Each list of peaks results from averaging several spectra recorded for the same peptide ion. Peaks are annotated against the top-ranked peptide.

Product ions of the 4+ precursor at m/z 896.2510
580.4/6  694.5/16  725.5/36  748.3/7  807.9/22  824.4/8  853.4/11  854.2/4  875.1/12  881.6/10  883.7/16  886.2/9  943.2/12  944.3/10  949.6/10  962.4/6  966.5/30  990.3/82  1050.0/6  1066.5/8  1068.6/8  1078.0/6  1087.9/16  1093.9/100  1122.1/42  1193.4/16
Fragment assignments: [(580.4, "y2"), (694.5, "y3"), (725.5, "b11²⁺"), (853.4, "b14²⁺"), (949.6, "y6-NH3"), (966.5, "y6"), (1066.5, "b7")]
Sequences that fit:
#1 [+304.2054]-LSLYTALGGIRPSAC[+57.0215]LPITIDVGTNNEK[+304.2054] | 60%

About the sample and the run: The sample originates from Arabidopsis thaliana. Fragmentation mode: CID. Fragments were measured at unit resolution, so match them within 0.5 m/z.